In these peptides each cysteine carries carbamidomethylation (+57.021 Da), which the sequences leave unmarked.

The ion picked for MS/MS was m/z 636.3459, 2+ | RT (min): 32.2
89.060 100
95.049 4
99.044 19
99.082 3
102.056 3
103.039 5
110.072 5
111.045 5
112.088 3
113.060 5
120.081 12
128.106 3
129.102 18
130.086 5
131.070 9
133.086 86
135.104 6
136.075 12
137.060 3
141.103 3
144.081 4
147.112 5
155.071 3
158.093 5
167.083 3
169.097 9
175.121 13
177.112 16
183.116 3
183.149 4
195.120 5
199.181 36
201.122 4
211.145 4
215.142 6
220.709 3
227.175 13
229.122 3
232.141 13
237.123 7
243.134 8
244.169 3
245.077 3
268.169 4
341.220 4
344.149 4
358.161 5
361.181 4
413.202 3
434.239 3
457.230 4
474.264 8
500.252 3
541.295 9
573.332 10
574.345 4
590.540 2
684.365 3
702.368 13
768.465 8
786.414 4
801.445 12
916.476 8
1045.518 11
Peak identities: 175.121 y1+ +R, 232.141 y2+ +G, 361.181 y3+ +E, 474.264 y4+ +L, 573.332 y5+ +V, 702.368 y6+ +E, 801.445 y7+ +V, 916.476 y8+ +D, 1045.518 y9+ +E, 227.175 b2+ +LL, 158.093 y1-NH3+, 684.365 y6-H2O+, 199.181 a2+, 358.161 int(LED), 457.230 int(LEDV), 102.056 immonium E, 112.088 immonium R-NH3
Match: LLEDVEVLEGR
Estimated probability: 0.99
Formula: C55H94N14O20
Error: +0.3 ppm
Cleavages seen: 9 of 10
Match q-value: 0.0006
Protein match: Striated muscle-specific serine/threonine-protein kinase (Speg, Q62407)
Residues: 1074-1084
Neutral mass: 1270.677 Da
Order not fixed by the main ion series: none

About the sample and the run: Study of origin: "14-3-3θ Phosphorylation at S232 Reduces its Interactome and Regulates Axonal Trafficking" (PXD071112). The biological source of the sample is Mus musculus. Sample conditions: material: cerebral cortex; genotype: Cre control; sex: female; time: 3 months of age; extract: anti-14-3-3θ immunoprecipitation. The proteins had been digested by trypsin. Run on LTQ Orbitrap Velos, fragmented with HCD.